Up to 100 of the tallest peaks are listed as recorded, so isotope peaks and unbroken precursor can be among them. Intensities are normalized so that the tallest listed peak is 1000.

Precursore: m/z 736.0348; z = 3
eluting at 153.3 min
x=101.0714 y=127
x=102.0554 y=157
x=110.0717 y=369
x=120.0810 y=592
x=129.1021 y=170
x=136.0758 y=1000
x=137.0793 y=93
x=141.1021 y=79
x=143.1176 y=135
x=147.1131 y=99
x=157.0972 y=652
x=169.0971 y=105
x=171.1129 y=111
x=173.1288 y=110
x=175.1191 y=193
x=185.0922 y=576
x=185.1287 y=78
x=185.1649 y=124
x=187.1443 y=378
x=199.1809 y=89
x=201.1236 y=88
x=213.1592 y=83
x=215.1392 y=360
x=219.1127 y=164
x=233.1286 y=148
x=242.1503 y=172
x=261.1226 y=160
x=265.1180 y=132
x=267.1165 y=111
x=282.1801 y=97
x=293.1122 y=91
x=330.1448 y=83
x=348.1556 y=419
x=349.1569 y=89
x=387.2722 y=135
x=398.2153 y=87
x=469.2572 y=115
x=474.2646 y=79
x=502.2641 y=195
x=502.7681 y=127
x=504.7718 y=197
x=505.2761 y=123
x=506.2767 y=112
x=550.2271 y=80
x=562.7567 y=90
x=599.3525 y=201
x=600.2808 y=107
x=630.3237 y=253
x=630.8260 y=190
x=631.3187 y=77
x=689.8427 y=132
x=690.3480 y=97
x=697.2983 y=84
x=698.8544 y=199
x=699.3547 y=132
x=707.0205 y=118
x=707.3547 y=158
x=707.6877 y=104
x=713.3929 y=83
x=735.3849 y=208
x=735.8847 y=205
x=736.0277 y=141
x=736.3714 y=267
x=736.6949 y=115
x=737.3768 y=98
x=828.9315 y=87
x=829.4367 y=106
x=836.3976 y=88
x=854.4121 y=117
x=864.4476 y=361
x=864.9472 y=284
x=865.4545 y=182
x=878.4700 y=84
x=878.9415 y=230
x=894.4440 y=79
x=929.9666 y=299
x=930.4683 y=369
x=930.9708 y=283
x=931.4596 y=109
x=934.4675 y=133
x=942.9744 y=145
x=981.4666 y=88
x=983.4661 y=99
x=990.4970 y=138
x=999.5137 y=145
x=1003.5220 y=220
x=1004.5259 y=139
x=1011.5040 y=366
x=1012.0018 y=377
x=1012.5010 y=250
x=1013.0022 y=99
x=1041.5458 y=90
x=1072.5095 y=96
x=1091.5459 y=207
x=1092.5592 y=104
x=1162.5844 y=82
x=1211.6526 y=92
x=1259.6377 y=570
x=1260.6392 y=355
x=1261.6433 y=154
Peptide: SPYMAFIHPATGGYNPDLVR
Estimated confidence: 0.99
Alternatives: none
Modified residues: none
Chemical formula: C101H148N26O28S
Precursor error: +6.7 ppm
Measured neutral mass: 2205.083 Da
Order taken from the database: G12-Y14, P16-D17, L18-V19
Fragment matches: 175.1191 [y1+]; 387.2722 [y3+]; 599.3525 [y5+]; 713.3929 [y6+]; 990.4970 [y9+]; 1091.5459 [y10+]; 1162.5844 [y11+]; 1259.6377 [y12+]; 630.3237 [y12++]; 698.8544 [y13++]; 828.9315 [y15++]; 864.4476 [y16++]; 929.9666 [y17++]; 1011.5040 [y18++]; 707.0205 [y19+++]; 185.0922 [b2+]; 348.1556 [b3+]; 550.2271 [b5+]; 697.2983 [b6+]; 689.8427 [y13-H2O++]; 330.1448 [b3-H2O+]; 157.0972 [a2+]; 736.0277 [parent+++]; 141.1021 [PA-CO internal]; 169.0971 [PA internal]; 185.1649 [LV-CO internal]; 213.1592 [LV internal]; 219.1127 [AF internal]; 233.1286 [PY-CO internal]; 261.1226 [PY internal]; 469.2572 [AFIH internal]; 110.0717 [imm H]; 120.0810 [imm F]; 136.0758 [imm Y]; 137.0793 [imm Y M+1]; 349.1569 [b3+ M+1]; 630.8260 [y12++ M+1]; 690.3480 [y13-H2O++ M+1]; 699.3547 [y13++ M+1]; 707.3547 [y19+++ M+1]; 707.6877 [y19+++ M+2]; 829.4367 [y15++ M+1]; 864.9472 [y16++ M+1]; 865.4545 [y16++ M+2]; 930.4683 [y17++ M+1]; 930.9708 [y17++ M+2]; 1012.0018 [y18++ M+1]; 1012.5010 [y18++ M+2]; 1013.0022 [y18++ M+3]; 1260.6392 [y12+ M+1]; 1261.6433 [y12+ M+2]

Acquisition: Sample source (organism): Homo sapiens. Recorded for this sample: material: breast tumour tissue (FFPE) spiked with super-SILAC mix. Fragmentation was done with HCD.